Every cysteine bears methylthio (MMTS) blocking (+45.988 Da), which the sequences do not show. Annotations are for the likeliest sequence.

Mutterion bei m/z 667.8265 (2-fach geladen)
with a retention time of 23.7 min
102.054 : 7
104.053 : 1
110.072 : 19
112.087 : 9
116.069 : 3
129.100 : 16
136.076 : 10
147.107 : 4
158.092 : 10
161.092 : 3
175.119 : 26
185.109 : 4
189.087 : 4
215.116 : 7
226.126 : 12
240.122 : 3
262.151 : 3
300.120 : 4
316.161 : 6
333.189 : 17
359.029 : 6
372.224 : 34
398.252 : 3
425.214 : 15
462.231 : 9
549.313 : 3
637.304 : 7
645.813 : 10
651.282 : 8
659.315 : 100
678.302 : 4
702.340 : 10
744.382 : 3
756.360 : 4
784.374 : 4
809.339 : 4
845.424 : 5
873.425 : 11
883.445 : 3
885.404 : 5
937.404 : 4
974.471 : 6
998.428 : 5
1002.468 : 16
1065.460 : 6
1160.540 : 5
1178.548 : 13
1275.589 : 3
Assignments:
175.119 y1 +R
333.189 y3 +TG
462.231 y4 +E
678.302 y6 +SE
809.339 y7 +M
937.404 y8 +Q
1065.460 y9 +Q
1178.548 y10 +I
398.252 b3 +RIQ
744.382 b6 +QMS
873.425 b7 +E
1002.468 b8 +E
1160.540 b10 +TG
158.092 y1-NH3
215.116 y2-NH3
316.161 y3-NH3
845.424 a7
974.471 a8
659.315 prec-NH3++
102.054 imm E
104.053 imm M
112.087 imm R-NH3
Best match: RIQQMSEETGR
Assignment confidence: 0.99
Modified residues: none
Calculated mass: 1333.6408 Da
Matched intensity: 57%
Cleavages seen: 9 of 10
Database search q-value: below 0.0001
Order not shown by the fragments: T9-G10

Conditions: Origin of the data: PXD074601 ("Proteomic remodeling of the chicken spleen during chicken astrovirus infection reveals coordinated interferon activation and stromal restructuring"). Biological source: Gallus gallus. Experimental condition: strain: specific-pathogen-free White Leghorn; material: spleen; time: 4 days post-infection. Proteins were proteolysed with trypsin. Instrument used: Q Exactive.